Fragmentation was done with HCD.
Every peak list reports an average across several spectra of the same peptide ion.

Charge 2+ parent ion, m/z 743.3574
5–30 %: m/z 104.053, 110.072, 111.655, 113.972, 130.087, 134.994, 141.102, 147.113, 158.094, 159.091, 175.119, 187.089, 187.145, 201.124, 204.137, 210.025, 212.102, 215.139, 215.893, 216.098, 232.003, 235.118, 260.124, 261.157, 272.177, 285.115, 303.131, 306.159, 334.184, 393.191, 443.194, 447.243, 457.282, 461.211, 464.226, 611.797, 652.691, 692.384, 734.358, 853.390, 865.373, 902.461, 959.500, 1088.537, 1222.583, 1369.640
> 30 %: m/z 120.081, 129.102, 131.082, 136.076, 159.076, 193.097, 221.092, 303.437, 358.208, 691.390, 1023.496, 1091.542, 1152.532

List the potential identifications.
1. GYIEGLEM[Oxidation]LASMR (0.99)

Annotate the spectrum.
Imm-M (104.053) | Imm-Y (136.076) | y1-NH3 (158.094) | y1 (175.119) | a2 (193.097) | b2 (221.092) | y2 (306.159) | y3 (393.191) | int. EM[Oxidation]LA (461.211) | y4 (464.226) | p-H2O^2 (734.358) | y7 (853.390) | y9-CH4SO (959.500) | y9 (1023.496) | y10-CH4SO (1088.537) | y10 (1152.532)